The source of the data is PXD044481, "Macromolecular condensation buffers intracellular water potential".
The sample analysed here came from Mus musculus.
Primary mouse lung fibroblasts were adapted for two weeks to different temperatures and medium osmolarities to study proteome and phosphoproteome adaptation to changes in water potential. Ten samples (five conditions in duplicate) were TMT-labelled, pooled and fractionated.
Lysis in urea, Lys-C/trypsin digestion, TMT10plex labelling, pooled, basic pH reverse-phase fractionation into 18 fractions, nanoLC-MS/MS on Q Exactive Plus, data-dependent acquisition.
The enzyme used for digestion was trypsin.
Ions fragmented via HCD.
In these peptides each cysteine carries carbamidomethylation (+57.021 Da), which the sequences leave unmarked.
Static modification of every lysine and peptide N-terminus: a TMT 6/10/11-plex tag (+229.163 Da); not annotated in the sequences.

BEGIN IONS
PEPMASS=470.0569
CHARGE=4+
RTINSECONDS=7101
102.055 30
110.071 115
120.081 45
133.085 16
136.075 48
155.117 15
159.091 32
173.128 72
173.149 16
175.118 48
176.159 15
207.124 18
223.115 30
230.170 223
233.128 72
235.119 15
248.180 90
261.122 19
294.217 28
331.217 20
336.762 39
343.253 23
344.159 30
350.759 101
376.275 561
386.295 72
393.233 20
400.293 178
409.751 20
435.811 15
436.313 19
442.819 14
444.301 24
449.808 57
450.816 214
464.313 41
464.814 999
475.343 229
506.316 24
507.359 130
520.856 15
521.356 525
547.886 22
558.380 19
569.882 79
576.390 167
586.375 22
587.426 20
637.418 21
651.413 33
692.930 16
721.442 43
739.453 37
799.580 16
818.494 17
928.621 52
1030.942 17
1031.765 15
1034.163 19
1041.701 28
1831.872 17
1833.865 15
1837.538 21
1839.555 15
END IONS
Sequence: KLVELPYTVK
Estimated confidence: 99%
Mods: only the fixed ones
Share of listed intensity explained: 71%
Bond coverage: 9 of 9
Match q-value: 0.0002
Species: Mus musculus
Observed mass: 1876.198 Da
Residues whose order the peaks leave open: none
Labelled peaks: [(102.055, "imm. E"), (136.075, "imm. Y"), (230.170, "intact tag"), (233.128, "internal PY-28"), (261.122, "internal PY"), (294.217, "b1^2"), (350.759, "b2^2"), (376.275, "y1"), (400.293, "b3^2"), (409.751, "y5-18^2"), (464.814, "b4^2"), (475.343, "y2"), (521.356, "b5^2"), (558.380, "y3-18"), (569.882, "b6^2"), (576.390, "y3"), (587.426, "b1"), (651.413, "b7^2"), (692.930, "b8-18^2"), (721.442, "y4-18"), (739.453, "y4"), (799.580, "b3"), (818.494, "y5-18"), (928.621, "b4"), (1041.701, "b5")]